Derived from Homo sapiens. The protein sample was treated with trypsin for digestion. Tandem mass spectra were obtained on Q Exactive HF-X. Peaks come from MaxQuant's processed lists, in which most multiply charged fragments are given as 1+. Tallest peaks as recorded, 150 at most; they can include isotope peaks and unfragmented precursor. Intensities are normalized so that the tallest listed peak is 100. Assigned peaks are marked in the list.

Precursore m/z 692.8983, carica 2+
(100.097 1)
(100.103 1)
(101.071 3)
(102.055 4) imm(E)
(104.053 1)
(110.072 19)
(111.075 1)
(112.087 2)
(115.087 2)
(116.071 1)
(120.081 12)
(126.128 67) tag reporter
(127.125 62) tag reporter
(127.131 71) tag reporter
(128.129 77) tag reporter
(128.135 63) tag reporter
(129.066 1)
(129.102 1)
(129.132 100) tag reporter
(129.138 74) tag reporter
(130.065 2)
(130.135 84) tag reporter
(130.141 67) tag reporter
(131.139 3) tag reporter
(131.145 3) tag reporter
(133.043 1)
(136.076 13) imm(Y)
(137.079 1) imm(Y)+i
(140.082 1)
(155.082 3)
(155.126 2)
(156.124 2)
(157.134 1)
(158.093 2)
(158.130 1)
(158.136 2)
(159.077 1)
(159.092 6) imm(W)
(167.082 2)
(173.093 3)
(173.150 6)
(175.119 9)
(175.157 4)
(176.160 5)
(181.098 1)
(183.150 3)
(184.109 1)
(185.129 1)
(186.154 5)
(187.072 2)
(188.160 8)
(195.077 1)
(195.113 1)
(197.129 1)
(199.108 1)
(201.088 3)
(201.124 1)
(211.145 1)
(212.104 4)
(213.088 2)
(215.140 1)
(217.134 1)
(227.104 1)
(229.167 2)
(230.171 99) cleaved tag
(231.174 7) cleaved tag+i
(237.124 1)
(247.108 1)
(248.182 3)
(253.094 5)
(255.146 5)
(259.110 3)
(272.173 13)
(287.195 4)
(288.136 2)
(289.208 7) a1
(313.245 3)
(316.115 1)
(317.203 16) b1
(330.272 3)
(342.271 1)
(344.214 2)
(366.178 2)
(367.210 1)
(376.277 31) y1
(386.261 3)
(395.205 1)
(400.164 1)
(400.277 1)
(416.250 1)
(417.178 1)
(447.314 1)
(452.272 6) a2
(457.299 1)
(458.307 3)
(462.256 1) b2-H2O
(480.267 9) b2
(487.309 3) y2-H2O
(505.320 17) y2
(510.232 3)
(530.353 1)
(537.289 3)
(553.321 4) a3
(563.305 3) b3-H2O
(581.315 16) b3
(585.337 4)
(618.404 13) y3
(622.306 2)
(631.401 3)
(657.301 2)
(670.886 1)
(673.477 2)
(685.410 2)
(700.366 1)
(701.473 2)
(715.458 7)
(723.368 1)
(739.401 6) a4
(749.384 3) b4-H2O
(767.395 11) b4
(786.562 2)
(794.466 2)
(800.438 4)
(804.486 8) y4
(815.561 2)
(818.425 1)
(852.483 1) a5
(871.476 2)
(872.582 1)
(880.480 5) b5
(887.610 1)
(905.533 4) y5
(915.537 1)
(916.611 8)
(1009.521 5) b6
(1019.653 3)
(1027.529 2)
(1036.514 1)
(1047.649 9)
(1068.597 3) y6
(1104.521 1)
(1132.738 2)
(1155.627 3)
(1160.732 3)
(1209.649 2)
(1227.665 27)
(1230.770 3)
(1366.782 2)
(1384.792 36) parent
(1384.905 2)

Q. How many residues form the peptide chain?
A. Length: 7 residues.

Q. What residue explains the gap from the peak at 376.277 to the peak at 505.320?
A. Here the gap is 129.043, a match for glutamate (E) with its residue mass of 129.043.

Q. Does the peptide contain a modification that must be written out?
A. Yes. To be listed: a TMT 6/10/11-plex tag on the N-terminus and a TMT 6/10/11-plex tag on K7.

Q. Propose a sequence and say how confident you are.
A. (+229.16)-SYTWLEK(+229.16) (prob. 0.99)